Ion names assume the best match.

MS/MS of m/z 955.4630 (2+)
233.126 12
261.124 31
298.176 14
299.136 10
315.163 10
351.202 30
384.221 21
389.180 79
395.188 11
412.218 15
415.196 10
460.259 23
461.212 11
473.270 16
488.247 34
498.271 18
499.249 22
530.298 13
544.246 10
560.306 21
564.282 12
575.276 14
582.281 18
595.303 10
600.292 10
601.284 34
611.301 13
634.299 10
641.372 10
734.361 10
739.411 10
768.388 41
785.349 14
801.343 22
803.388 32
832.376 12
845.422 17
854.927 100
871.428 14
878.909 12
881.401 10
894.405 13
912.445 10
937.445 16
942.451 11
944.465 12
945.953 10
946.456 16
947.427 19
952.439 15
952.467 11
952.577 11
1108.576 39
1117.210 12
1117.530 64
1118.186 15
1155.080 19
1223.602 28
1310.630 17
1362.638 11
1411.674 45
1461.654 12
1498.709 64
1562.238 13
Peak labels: internal PLS = 298.18 | b3 = 299.14 | y3 = 351.20 | a4 = 384.22 | b4-NH3 = 395.19 | b4 = 412.22 | y4 = 498.27 | b5 = 499.25 | b6-H2O = 582.28 | b6 = 600.29 | internal PLSTSD = 601.28 | y6 = 739.41 | y16²⁺ = 854.93 | b9-H2O = 881.40 | parent-H2O²⁺ = 946.46 | y10 = 1108.58 | y11 = 1223.60 | y12 = 1310.63 | y13 = 1411.67 | y14 = 1498.71
Rank 1: SNPLSTSDPNSAQIFFGK
Certainty: 90%
Modified residues: none | Calculated mass: 1908.9218 Da | Error: -5.4 ppm | Intensity explained: 40% | Bond coverage: 10 of 17 | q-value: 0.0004 | From protein: Non-specific phospholipase C3 (NPC3, Q9SRQ6) | Species: Arabidopsis thaliana

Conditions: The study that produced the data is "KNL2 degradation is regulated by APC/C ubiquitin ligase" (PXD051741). The material is from Arabidopsis thaliana. Recorded for this sample: extract: IgG bead affinity purification, in-gel tryptic digest. Proteolytic enzyme: trypsin. Instrument = maXis.